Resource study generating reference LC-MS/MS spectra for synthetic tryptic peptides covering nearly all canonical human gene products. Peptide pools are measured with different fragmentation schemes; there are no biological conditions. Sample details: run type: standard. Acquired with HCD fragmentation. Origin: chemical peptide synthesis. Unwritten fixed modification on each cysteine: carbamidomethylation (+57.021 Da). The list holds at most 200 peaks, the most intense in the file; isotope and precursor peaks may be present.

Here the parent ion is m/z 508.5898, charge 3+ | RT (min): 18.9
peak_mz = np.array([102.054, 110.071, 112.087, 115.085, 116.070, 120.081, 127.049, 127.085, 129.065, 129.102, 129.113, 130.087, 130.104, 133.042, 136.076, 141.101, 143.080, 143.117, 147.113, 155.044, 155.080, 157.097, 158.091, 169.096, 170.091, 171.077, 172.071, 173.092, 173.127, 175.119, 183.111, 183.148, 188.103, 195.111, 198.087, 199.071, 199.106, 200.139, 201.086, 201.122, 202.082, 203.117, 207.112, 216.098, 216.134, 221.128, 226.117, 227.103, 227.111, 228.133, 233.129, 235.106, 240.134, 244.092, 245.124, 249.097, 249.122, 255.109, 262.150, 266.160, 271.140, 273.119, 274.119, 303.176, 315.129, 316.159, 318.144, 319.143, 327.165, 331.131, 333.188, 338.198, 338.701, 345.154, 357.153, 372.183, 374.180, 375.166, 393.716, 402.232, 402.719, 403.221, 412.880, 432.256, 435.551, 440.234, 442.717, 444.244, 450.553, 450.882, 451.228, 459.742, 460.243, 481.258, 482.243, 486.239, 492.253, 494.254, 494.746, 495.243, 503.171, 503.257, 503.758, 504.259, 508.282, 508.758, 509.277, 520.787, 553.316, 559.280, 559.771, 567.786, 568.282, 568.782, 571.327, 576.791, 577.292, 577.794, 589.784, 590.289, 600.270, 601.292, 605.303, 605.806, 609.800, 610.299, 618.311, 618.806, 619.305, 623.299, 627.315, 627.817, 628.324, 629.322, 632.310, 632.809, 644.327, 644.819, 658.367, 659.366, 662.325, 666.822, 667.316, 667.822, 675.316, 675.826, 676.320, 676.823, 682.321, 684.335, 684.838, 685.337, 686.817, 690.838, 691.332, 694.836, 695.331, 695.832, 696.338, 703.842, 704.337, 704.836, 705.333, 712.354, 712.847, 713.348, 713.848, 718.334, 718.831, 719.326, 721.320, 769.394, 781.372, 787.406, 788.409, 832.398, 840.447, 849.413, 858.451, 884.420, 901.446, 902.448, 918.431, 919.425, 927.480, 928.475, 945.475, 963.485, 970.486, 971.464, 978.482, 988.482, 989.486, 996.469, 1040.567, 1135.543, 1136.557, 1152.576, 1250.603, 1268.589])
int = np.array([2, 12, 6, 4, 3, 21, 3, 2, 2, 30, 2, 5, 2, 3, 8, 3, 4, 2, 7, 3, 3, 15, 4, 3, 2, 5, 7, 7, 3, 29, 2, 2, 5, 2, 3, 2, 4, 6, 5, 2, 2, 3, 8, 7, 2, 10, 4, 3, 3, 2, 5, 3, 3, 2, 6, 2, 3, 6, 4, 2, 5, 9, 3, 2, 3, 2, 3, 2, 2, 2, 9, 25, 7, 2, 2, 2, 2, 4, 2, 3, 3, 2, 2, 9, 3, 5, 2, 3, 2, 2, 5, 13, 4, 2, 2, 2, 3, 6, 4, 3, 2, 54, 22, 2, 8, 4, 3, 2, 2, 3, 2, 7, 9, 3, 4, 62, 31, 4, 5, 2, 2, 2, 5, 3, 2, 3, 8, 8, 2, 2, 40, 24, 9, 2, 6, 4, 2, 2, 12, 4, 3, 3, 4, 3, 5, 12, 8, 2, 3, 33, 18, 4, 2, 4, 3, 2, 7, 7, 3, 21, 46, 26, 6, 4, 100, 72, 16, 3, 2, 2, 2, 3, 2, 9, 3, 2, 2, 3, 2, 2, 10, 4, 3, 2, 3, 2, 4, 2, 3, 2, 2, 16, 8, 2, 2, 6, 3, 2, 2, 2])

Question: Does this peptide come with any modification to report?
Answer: No modification to report.

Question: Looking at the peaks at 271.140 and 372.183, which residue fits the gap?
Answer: A gap of 101.043 fits threonine (T), residue mass 101.048.

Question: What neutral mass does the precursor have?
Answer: Evaluating 3 × (m/z − 1.00728) gives 1522.748 Da.

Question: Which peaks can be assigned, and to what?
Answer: 175.119 is y1, 262.150 is y2, 333.188 is y3, 432.256 is y4, 338.198 is y6++, 402.719 is y7++, 459.742 is y8++, 503.257 is y9++, 1152.576 is y10, 576.791 is y10++, 627.315 is y11++, 684.335 is y12++, 712.847 is y13++, 157.097 is b2, 271.140 is b3, 372.183 is b4, 158.091 is y1-NH3, 245.124 is y2-NH3, 316.159 is y3-NH3, 571.327 is y5-NH3, 658.367 is y6-NH3, 787.406 is y7-NH3, 393.716 is y7-H2O++, 901.446 is y8-NH3, 451.228 is y8-NH3++, 988.482 is y9-NH3, 494.254 is y9-H2O++, 494.746 is y9-NH3++, 1135.543 is y10-NH3, 567.786 is y10-H2O++, 568.282 is y10-NH3++, 618.311 is y11-H2O++, 618.806 is y11-NH3++, 675.826 is y12-NH3++, 703.842 is y13-H2O++, 704.337 is y13-NH3++, 623.299 is b12-NH3++, 129.102 is a2, 172.071 is internal GN, 188.103 is internal NT-CO, 198.087 is internal NT-H2O, 202.082 is internal SN, 207.112 is internal FS-CO, 216.098 is internal NT, 221.128 is internal TF-CO, 235.106 is internal FS, 244.092 is internal NE, 249.122 is internal TF, 255.109 is internal GNT-H2O, 273.119 is internal GNT, 102.054 is E immonium, 112.087 is R-NH3 immonium, 120.081 is F immonium, 129.113 is R immonium, 130.104 is a2 M+1, 274.119 is internal GNT M+1, 338.701 is y6++ M+1, 403.221 is y7++ M+1, 460.243 is y8++ M+1, 495.243 is y9-NH3++ M+1, 503.758 is y9++ M+1, 504.259 is y9++ M+2, 568.782 is y10-NH3++ M+1, 577.292 is y10++ M+1, 577.794 is y10++ M+2, 619.305 is y11-NH3++ M+1, 627.817 is y11++ M+1, 628.324 is y11++ M+2, 659.366 is y6-NH3 M+1, 684.838 is y12++ M+1, 685.337 is y12++ M+2, 704.836 is y13-NH3++ M+1, 705.333 is y13-NH3++ M+2, 713.348 is y13++ M+1, 713.848 is y13++ M+2, 788.409 is y7-NH3 M+1, 902.448 is y8-NH3 M+1, 989.486 is y9-NH3 M+1

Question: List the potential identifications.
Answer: VGNTFSNESRVASR
Assignment confidence: confident, 99%

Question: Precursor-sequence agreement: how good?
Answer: Referenced to the computed m/z of 508.5902, the error is -0.8 ppm.

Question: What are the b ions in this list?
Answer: b2, b3 and b4.

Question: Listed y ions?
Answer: y1, y2, y3, y4, y6, y7, y8, y9, y10, y11, y12 and y13.

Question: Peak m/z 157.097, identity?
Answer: The annotation at m/z 157.097 is b2, which stands for the first 2 residues (VG), charge 1+.